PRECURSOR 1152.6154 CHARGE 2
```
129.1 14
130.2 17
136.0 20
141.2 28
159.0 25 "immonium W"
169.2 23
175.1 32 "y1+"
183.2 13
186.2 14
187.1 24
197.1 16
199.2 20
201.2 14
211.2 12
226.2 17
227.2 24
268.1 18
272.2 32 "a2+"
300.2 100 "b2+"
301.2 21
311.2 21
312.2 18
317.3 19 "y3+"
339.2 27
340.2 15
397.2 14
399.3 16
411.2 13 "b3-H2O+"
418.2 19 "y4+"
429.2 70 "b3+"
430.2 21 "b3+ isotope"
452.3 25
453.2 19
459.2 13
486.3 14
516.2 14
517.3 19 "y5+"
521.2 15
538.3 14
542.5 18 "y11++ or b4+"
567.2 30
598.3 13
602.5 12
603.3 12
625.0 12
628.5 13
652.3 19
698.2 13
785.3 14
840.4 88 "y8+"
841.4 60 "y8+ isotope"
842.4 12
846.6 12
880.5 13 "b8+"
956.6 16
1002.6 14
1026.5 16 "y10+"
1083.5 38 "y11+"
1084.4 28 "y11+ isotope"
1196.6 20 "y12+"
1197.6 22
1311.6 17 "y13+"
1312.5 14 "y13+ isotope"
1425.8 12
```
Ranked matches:
1. LWELPAGLLDLGGEPPEVTAAR (0.99)
Modified residues: none
Calculated mass: 2303.2161 Da
Intensity explained: 47%
Cleavages seen: 12 of 21
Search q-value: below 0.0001
Protein's organism: Mycolicibacterium smegmatis
Precursor neutral mass: 2303.216 Da

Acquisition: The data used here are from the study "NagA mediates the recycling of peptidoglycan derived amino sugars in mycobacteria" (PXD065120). The biological source of the sample is Mycolicibacterium smegmatis. The proteins had been digested by trypsin. Tandem mass spectra were obtained on Orbitrap Fusion. Expect fragment mass errors of up to 0.5 m/z.